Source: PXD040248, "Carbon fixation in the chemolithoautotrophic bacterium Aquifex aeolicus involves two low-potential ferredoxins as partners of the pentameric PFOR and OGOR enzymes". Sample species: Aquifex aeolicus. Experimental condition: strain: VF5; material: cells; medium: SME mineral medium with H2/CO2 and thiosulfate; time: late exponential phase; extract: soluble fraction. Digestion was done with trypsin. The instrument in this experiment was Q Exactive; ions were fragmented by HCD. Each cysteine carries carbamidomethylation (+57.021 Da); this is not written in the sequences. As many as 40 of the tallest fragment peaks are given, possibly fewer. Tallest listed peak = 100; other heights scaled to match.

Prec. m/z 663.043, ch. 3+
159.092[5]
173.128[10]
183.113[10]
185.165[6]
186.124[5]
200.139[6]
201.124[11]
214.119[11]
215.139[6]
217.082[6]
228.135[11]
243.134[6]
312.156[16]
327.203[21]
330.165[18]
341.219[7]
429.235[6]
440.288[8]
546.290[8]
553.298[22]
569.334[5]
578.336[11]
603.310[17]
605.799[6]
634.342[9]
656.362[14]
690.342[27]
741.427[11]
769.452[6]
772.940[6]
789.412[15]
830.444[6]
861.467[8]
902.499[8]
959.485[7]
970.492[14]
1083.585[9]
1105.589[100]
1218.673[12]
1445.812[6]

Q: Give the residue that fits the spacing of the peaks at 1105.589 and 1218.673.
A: That is a gap of 113.084, so it matches leucine or isoleucine (L/I) (residue mass 113.084).

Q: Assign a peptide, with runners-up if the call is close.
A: ISEIVNLIPFNITKEEK
Match confidence: 0.99
Competing matches: nothing close

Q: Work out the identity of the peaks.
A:
* 1105.589 = y9
* 553.298 = y9^2+
* 327.203 = IVN internal
* 330.165 = b3
* 312.156 = b3-H2O
* 656.362 = b6
* 1218.673 = y10
* 201.124 = b2
* 214.119 = VN internal
* 228.135 = NL internal
* 173.128 = a2
* 183.113 = b2-H2O
* 634.342 = y5
* 861.467 = y7
* 440.288 = IVNL internal
* 341.219 = NLI internal
* 772.940 = y13^2+
* 217.082 = SE internal
* 243.134 = EI internal
* 769.452 = b7
* 429.235 = SEIV internal
* 1445.812 = y12
* 215.139 = IT internal
* 200.139 = NL-CO internal
* 186.124 = VN-CO internal

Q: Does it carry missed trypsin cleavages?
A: The chain stayed uncut after K14, which makes 1.

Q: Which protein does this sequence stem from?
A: Tryptophan--tRNA ligase (trpS, O67115), residues 133 to 149.